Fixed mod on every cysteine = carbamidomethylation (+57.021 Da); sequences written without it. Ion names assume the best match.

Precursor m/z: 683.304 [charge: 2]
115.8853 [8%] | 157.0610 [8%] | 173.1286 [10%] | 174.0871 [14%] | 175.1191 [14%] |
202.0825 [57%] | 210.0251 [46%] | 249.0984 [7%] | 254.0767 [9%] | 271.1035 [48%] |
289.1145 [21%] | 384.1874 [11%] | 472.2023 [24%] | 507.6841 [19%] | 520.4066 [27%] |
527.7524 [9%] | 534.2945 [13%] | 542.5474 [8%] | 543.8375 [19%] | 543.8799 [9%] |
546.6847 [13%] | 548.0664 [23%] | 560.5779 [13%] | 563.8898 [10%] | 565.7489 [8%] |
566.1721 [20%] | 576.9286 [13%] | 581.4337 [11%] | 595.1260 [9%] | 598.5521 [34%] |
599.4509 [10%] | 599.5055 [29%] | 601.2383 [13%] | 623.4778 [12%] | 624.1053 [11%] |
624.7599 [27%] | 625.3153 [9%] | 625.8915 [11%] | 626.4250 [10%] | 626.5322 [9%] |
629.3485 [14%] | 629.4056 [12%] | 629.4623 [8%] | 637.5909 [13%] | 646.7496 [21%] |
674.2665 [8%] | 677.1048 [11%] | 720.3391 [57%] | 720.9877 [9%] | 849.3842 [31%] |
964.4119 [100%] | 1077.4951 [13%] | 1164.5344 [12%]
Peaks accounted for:
964.4119: y8
202.0825: b2
720.3391: y6
271.1035: b3-H2O
849.3842: y7
289.1145: b3
175.1191: y1
174.0871: a2
1077.4951: y9
1164.5344: y10
384.1874: b4-H2O
Top candidate: NSSIN[+0.9840]EGSTYHR (confident, 99%)
PTMs: deamidation on N5
Bond coverage: 6 of 11
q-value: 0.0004
Protein: Protein phosphatase 1 regulatory subunit 12A (Ppp1r12a, Q9DBR7)
Position in protein: 540-551
Measured neutral mass: 1364.593 Da

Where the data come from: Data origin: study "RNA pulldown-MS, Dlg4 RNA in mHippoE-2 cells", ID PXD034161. The sample is from Mus musculus. Recorded for this sample: strain: mHippoE-2; material: hippocampal cell line lysate; extract: RNA pulldown, streptavidin-agarose, biotin elution. Proteolysis was carried out with trypsin. Tandem mass spectra were obtained on Q Exactive HF.